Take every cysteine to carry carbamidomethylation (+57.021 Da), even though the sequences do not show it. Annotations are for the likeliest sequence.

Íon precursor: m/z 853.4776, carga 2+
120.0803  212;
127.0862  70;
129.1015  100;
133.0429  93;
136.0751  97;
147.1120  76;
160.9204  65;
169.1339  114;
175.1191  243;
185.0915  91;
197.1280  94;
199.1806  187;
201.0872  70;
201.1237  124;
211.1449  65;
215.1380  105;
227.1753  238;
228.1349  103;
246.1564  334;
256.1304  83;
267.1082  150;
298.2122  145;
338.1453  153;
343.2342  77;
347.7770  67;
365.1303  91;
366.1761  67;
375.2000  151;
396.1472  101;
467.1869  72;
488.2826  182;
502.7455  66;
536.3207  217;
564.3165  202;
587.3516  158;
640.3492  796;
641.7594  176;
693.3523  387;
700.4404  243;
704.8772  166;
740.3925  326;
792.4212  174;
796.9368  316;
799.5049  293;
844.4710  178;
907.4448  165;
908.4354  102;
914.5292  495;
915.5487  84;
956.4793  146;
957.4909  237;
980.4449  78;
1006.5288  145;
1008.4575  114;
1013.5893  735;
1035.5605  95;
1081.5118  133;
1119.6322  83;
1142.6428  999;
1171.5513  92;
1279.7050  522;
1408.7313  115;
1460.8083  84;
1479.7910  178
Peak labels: y10 1142.6428; y11²⁺ 640.3492; y9 1013.5893; y11 1279.7050; y8 914.5292; b6 693.3523; y2 246.1564; y13²⁺ 740.3925; y14²⁺ 796.9368; y7 799.5049; y6 700.4404; y1 175.1191; b2 227.1753; a5 536.3207; b5 564.3165; a2 199.1806; y4 488.2826; y13 1479.7910; prec-H2O²⁺ 844.4710; b7 792.4212; y12²⁺ 704.8772; b8 907.4448; y5 587.3516; AEH internal 338.1453; y3 375.2000; EH internal 267.1082; b9 1006.5288; b3 298.2122; y12 1408.7313; b13 1460.8083; AEHE internal 467.1869; AE internal 201.0872; HEV internal 366.1761
Candidate: LLAEHEVDVLVLEAR
P(correct): 0.99
Molecular formula: C76H128N20O24
Calculated mass: 1704.9410 Da
Mass error: -0.2 ppm
Share of listed intensity explained: 73%
Bond coverage: 14 of 14
Measured neutral mass: 1704.941 Da
Stretches of unproven order: none

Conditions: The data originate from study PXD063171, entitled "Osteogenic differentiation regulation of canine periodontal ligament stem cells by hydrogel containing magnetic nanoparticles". Sample from Canis lupus lupus. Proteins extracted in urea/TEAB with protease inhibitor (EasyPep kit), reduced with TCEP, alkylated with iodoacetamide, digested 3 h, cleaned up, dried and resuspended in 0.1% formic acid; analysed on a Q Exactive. Experimental condition: material: periodontal ligament stem cells. Protease used: trypsin. The mass spectrometer was Q Exactive.